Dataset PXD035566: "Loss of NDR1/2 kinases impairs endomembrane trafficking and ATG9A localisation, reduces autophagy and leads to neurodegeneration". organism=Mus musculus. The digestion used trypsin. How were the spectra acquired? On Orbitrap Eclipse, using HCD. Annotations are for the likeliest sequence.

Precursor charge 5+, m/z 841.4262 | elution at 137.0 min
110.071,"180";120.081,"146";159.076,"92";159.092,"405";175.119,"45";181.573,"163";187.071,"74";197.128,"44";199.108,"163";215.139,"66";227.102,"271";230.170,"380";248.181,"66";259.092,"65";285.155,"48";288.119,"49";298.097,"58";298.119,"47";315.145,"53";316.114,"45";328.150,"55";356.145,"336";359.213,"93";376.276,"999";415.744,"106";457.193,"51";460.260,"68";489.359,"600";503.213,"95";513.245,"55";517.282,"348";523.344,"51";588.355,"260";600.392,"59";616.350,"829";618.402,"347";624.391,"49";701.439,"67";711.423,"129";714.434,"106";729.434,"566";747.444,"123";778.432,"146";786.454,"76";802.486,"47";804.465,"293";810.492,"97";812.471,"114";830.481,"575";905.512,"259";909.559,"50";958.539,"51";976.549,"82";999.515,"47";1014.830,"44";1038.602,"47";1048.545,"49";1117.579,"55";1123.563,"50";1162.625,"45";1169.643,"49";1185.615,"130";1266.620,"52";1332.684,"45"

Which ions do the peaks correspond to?
y1 376.276; y2 489.359; y3 618.402; y4 747.444; y5 804.465; y6 905.512; y7 976.549; y8 1162.625; b1 359.213; b2 460.260; b3 517.282; b4 616.350; b5 729.434; b6 830.481; b9 1185.615; b10 1332.684; y3-H2O 600.392; y5-H2O 786.454; y7-H2O 958.539; b5-H2O 711.423; b6-H2O 812.471; a4 588.355; a5 701.439; a6 802.486; int. TG 159.076; int. GE 187.071; int. IT-H2O 197.128; int. TP 199.108; int. IT 215.139; int. PE 227.102; int. EE 259.092; int. TGE 288.119; int. HC[+57.0215] 298.097; int. WQ 315.145; int. GEE 316.114; int. TPE 328.150; int. PEE 356.145; int. TPEE 457.193; int. PEEF 503.213; int. PTWQ 513.245; imm H 110.071; imm F 120.081; imm W 159.092; intact tag 230.170

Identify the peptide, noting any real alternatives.
[+229.1629]-ETGVITPEEFVAAGDHLVHHC[+57.0215]PTWQWATGEELK[+229.1629], 99%